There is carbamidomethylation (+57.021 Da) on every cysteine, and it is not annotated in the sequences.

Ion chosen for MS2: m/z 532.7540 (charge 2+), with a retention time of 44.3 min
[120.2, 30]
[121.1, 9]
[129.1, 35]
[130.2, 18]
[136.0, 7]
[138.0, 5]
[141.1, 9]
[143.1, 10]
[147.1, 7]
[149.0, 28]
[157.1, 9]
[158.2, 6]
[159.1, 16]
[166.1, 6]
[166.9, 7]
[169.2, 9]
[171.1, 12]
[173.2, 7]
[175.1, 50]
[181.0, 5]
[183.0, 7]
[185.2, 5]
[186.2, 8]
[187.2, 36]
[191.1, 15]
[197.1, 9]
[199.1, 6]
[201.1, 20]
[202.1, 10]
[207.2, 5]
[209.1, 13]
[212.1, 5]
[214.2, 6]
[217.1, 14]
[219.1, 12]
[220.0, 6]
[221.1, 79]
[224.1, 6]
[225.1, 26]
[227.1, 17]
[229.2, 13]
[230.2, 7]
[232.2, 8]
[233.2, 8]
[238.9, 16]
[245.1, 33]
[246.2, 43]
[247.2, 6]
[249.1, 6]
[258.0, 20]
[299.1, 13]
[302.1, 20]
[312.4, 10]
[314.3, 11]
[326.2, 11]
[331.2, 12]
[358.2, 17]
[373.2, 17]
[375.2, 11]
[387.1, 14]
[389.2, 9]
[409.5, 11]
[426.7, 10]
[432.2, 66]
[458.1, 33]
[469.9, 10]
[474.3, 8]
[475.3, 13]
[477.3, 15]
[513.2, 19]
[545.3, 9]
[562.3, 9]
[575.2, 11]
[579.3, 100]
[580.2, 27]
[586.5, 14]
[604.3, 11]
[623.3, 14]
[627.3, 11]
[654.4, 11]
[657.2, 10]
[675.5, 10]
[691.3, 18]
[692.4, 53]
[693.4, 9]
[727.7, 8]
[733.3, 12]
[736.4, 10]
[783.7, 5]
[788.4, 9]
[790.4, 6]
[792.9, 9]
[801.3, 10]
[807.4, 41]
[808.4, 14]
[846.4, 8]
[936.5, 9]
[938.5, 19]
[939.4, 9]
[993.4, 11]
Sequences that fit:
1. AGEDLFGEAR [0.99]
Modifications: none
Elemental formula: C45H69N13O17
Monoisotopic mass: 1063.4934 Da
Intensity explained: 35%
Protein match: SAM-dependent methyltransferase (MSMEG_3430, A0QXU6)
Protein positions: 31-40
Species: Mycolicibacterium smegmatis
Precursor neutral mass: 1063.493 Da
Peaks accounted for: 175.1 is y1, 246.2 is y2, 375.2 is y3, 432.2 is y4, 579.3 is y5, 692.4 is y6, 807.4 is y7, 936.5 is y8, 993.4 is y9, 129.1 is b2, 258.0 is b3, 373.2 is b4, 157.1 is y1-H2O, 562.3 is y5-NH3, 790.4 is y7-NH3, 120.2 is immonium F, 580.2 is y5+i, 693.4 is y6+i, 808.4 is y7+i

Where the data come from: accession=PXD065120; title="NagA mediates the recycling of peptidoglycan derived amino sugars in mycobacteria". Species of origin: Mycolicibacterium smegmatis. Conditions of this sample: material: whole cells; medium: Middlebrook 7H9; time: mid-exponential phase (OD600 0.8); genotype: nagA deletion mutant. The protein sample was treated with trypsin for digestion. Analysis was carried out on Orbitrap Fusion. The fragment scans are low resolution (about ±0.5 m/z).